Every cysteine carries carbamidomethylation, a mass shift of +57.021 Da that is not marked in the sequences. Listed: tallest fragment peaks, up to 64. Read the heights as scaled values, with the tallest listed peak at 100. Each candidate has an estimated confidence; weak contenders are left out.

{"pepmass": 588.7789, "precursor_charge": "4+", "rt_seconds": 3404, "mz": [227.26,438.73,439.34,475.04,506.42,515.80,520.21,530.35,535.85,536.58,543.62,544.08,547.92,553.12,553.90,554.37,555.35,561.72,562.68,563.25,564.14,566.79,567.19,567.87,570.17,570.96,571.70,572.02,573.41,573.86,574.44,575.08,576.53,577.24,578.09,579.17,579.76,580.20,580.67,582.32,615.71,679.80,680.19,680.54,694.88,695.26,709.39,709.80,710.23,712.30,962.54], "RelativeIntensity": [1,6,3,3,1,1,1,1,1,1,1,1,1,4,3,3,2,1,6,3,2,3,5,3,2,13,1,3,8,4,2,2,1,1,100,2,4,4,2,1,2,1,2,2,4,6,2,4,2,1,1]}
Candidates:
* QDENGFFEHVGELEGFSVGVR	90%
Formula: C104H150N28O35
Intensity explained: 3%
Bonds covered: 1 of 20
Peaks accounted for: 695.26 is b12++

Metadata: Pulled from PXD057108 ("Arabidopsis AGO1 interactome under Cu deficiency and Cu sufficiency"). In terms of species, the sample is from Arabidopsis thaliana. Sample conditions: strain: Col-0; material: seedlings; time: 12 days growth; extract: Strep-Tactin affinity purification of TST-AGO1 complexes. For digestion, trypsin was used. Instrument: Orbitrap Fusion, CID. The fragment scans are low resolution (about ±0.5 m/z).